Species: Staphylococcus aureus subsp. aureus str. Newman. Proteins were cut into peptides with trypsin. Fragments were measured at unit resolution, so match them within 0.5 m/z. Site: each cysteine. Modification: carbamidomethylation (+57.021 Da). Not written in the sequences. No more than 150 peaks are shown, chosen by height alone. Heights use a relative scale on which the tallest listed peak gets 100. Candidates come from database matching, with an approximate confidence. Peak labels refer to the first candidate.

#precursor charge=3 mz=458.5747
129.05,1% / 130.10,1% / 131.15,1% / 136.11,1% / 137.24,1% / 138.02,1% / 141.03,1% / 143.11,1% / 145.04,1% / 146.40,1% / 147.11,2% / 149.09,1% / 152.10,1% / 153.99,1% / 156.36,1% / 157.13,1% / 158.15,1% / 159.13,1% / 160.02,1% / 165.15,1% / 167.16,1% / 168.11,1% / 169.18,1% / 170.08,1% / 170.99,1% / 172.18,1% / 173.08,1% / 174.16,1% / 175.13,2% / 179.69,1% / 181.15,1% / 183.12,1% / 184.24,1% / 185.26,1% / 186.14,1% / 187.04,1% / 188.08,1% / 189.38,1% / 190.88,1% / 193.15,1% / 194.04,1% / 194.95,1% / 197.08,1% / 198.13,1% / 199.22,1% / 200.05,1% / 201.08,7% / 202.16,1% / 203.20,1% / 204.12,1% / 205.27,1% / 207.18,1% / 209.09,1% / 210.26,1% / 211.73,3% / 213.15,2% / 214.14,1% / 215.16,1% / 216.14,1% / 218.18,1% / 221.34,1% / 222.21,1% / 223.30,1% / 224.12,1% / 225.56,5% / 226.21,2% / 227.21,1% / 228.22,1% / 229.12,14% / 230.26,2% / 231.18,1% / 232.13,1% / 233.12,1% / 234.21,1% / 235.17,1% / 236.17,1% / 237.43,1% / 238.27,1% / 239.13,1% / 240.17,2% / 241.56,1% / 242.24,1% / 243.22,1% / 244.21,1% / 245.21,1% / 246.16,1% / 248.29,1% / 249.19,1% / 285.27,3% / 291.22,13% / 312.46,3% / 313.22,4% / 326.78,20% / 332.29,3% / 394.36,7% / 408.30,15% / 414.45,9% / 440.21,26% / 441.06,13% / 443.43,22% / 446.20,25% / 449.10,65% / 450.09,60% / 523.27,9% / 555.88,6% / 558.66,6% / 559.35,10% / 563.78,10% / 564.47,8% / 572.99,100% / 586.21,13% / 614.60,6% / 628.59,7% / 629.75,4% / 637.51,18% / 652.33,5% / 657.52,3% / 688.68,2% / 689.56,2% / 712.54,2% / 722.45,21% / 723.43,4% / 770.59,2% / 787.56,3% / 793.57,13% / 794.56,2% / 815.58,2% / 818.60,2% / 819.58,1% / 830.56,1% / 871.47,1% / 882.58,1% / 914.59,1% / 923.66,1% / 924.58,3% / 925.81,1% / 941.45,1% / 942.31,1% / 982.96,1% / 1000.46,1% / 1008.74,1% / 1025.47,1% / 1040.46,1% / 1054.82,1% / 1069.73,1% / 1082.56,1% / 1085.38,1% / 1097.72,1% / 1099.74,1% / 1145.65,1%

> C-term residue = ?
The residue is lysine (K).

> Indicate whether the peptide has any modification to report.
Nope.

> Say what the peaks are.
332.29 -> y3, 559.35 -> y5, 722.45 -> y6, 793.57 -> y7, 924.58 -> y8, 313.22 -> b3, 291.22 -> b5 2+, 652.33 -> b6, 326.78 -> b6 2+, 408.30 -> b7 2+, 614.60 -> b11 2+, 449.10 -> b8-H2O 2+, 285.27 -> a3, 723.43 -> y6 iso1, 794.56 -> y7 iso1

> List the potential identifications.
RGVHMAYVQGQK
Match probability: 99%

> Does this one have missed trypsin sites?
1, located after R1.

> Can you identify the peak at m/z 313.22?
The peak at m/z 313.22 is b3: the first 3 residues (RGV), charge 1+.